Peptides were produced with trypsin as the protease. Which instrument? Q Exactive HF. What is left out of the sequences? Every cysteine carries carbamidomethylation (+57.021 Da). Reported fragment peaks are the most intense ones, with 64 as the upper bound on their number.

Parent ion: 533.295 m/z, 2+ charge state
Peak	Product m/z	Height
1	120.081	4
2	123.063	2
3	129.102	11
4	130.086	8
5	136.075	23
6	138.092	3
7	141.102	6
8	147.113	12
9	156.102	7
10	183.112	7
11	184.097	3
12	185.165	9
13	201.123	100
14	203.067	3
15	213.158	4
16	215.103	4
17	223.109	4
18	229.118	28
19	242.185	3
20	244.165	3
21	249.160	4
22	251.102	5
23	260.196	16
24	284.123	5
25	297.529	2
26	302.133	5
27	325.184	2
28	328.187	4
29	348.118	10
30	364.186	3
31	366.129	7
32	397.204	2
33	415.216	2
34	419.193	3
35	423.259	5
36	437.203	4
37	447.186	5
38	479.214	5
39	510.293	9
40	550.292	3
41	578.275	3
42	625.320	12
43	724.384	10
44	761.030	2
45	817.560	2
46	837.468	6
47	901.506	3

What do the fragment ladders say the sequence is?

The neutral mass is 1064.575 Da for the 2+ precursor at m/z 533.295.

The y series is read from the C-terminus and starts from water plus a proton (19.018):
y1 147.113: +128.095 = K
y2 260.196: +113.083 = L/I
y3 423.259: +163.063 = Y
y4 510.293: +87.034 = S
y5 625.320: +115.027 = D
y6 724.384: +99.064 = V
y7 837.468: +113.084 = L/I
What remains between the final y ion and the whole peptide (MH+)? 228.11 = tentatively D + L/I, or E + V, order unknown

Result: [gap 228.11]LVDSYLK, incomplete where a mass is shown. L is written for L/I.

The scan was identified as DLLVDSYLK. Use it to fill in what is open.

- DL: calculated 228.111, observed 228.11
The whole peptide comes to 1064.575 Da, against 1064.575 measured.

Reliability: 0.99
Interpreted peaks: 147.113 y1; 260.196 y2; 423.259 y3; 510.293 y4; 625.320 y5; 724.384 y6; 837.468 y7; 229.118 b2; 129.102 y1-H2O; 130.086 y1-NH3; 242.185 y2-H2O; 201.123 a2; 185.165 internal LV-CO; 203.067 internal DS; 213.158 internal LV; 215.103 internal VD; 223.109 internal SY-CO; 251.102 internal SY; 284.123 internal VDS-H2O; 302.133 internal VDS; 328.187 internal LVD; 348.118 internal DSY-H2O; 364.186 internal SYL; 366.129 internal DSY; 415.216 internal LVDS; 479.214 internal DSYL; 136.075 imm(Y)